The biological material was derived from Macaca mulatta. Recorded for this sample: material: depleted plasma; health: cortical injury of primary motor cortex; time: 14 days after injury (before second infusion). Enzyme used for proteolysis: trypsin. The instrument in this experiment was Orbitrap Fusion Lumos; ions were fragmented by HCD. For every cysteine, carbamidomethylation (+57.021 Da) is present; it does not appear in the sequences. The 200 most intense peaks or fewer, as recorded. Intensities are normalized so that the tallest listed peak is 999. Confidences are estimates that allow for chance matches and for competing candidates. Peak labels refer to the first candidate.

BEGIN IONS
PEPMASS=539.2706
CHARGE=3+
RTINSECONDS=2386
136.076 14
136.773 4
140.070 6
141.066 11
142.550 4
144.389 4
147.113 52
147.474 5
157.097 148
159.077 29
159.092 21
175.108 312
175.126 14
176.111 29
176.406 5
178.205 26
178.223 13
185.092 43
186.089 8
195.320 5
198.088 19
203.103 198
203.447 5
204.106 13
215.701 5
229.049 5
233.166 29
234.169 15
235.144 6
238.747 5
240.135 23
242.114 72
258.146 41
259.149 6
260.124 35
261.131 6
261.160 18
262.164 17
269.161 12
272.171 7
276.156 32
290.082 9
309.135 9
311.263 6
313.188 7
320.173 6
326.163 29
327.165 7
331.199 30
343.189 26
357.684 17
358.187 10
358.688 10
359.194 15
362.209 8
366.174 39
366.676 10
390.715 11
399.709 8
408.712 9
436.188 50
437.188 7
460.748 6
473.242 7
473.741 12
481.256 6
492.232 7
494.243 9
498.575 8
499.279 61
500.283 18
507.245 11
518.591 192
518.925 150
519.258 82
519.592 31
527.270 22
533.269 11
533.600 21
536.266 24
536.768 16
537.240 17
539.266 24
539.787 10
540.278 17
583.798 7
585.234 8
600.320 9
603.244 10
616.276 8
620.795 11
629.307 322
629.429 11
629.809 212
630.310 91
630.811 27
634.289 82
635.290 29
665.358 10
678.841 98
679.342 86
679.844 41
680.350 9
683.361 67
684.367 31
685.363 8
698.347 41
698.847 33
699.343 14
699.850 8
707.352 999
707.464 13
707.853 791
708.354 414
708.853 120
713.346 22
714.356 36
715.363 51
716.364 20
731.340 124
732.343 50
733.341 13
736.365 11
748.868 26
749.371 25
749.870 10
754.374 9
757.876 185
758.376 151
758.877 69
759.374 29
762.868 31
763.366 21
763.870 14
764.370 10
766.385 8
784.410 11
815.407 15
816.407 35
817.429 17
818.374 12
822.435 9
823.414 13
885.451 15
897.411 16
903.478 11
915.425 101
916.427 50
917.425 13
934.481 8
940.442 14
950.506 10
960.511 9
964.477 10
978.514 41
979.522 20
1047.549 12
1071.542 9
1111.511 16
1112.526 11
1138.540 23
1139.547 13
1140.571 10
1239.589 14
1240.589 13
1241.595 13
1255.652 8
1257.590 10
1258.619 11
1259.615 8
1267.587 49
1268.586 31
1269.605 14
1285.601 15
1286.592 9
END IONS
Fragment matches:
ion	m/z
y1	147.113
y2	276.156
y3	436.188
y4	537.240
y5	634.289
y6	731.340
y6(2+)	366.174
y7	818.374
y8	915.425
y9(2+)	536.266
y10(2+)	629.307
y11(2+)	678.841
y12(2+)	707.352
y13(2+)	757.876
b2	203.103
b3	260.124
b4	359.194
y2-H2O	258.146
y5-H2O	616.276
y5-NH3(2+)	309.135
y8-H2O	897.411
y10-H2O	1239.589
y10-NH3(2+)	620.795
y12-H2O(2+)	698.347
y13-H2O(2+)	748.868
b2-H2O	185.092
b3-H2O	242.114
b6-H2O	683.361
b7-H2O(2+)	390.715
a2	175.108
a4	331.199
p-H2O(3+)	533.269
p(3+)	539.266
internal-TG-H2O	141.066
internal-GV	157.097
internal-TG	159.077
internal-CE	290.082
internal-WR	343.189
internal-GVWR	499.279
internal-WRPS	527.270
internal-PPTCE	585.234
imm W	159.092
a2 iso1	176.111
b2 iso1	204.106
y2-H2O iso1	259.149
b3 iso1	261.131
y6(2+) iso1	366.676
y3 iso1	437.188
internal-GVWR iso1	500.283
y9(2+) iso1	536.768
y10(2+) iso1	629.809
y10(2+) iso2	630.310
y10(2+) iso3	630.811
y5 iso1	635.290
y11(2+) iso1	679.342
y11(2+) iso2	679.844
y11(2+) iso3	680.350
b6-H2O iso1	684.367
y12-H2O(2+) iso1	698.847
y12-H2O(2+) iso2	699.343
y12-H2O(2+) iso3	699.850
y12(2+) iso1	707.853
y12(2+) iso2	708.354
y12(2+) iso3	708.853
y6 iso1	732.343
y6 iso2	733.341
y13-H2O(2+) iso1	749.371
y13-H2O(2+) iso2	749.870
y13(2+) iso1	758.376
y13(2+) iso2	758.877
y13(2+) iso3	759.374
y8 iso1	916.427
y8 iso2	917.425
y10-H2O iso1	1240.589
y10-H2O iso2	1241.595
Plausible peptides:
1. TTGVWRPSPPTCEK (near certain)
PTMs: only the fixed ones; Chemical formula: C70H110N20O22S; Precursor mass error: +4.7 ppm; Precursor neutral mass: 1614.790 Da